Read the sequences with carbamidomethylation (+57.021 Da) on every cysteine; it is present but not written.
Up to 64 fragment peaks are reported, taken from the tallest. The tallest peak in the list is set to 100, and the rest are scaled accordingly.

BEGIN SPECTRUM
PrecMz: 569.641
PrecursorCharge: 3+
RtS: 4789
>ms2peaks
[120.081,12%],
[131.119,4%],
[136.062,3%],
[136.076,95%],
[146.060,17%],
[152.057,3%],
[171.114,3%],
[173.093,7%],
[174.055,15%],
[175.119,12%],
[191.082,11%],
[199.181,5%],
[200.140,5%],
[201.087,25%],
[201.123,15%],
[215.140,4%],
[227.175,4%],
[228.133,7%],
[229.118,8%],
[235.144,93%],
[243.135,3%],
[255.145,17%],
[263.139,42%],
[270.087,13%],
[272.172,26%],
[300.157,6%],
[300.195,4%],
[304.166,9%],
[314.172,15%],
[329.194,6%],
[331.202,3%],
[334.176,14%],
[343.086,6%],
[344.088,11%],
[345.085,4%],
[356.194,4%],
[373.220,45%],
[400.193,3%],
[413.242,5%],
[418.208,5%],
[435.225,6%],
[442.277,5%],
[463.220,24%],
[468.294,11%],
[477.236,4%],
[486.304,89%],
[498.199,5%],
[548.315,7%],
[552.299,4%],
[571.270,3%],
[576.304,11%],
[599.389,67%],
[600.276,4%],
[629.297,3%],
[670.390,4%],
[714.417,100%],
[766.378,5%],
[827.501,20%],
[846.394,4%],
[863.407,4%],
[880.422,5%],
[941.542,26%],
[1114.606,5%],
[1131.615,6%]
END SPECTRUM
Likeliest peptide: YVAELW[+3.9949]NLDILTPR
Probability: 0.90
Modified residues: oxidation to kynurenine on W6
Elemental formula: C79H123N19O23
Theoretical neutral mass: 1705.9039 Da
Explained intensity: 84%
Backbone bonds with an ion: 12 of 13
Residues whose order the peaks leave open: Y1-V2
Ions assigned: 714.42 = y6 | 136.08 = Y immonium | 235.14 = a2 | 486.30 = y4 | 599.39 = y5 | 373.22 = y3 | 263.14 = b2 | 272.17 = y2 | 941.54 = y8 | 201.09 = internal AE | 463.22 = b4 | 827.50 = y7 | 255.15 = y2-NH3 | 314.17 = internal AEL | 201.12 = internal LD-CO | 334.18 = b3 | 175.12 = y1 | 468.29 = y4-H2O | 576.30 = b5 | 304.17 = internal LW[+3.9949] | 229.12 = internal LD | 228.13 = internal NL | 173.09 = internal AE-CO | 300.16 = internal VAE | 1131.62 = y9 | 435.23 = a4 | 418.21 = internal LW[+3.9949]N | 199.18 = internal IL-CO | 880.42 = b7 | 766.38 = b6 | 200.14 = internal NL-CO | 413.24 = internal VAEL | 215.14 = internal LT | 356.19 = y3-NH3 | 227.18 = internal IL | 300.20 = y5(2+) | 171.11 = internal VA | 243.14 = internal EL

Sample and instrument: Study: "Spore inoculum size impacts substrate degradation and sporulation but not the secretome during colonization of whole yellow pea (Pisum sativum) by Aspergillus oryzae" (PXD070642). Species in the dataset: Lathyrus oleraceus and Aspergillus oryzae RIB40. The sample: material: aqueous extract of colonized pea; time: 7 days; medium: whole yellow pea (solid-state fermentation). The proteins underwent trypsin digestion. Instrument of acquisition: Orbitrap Exploris 480.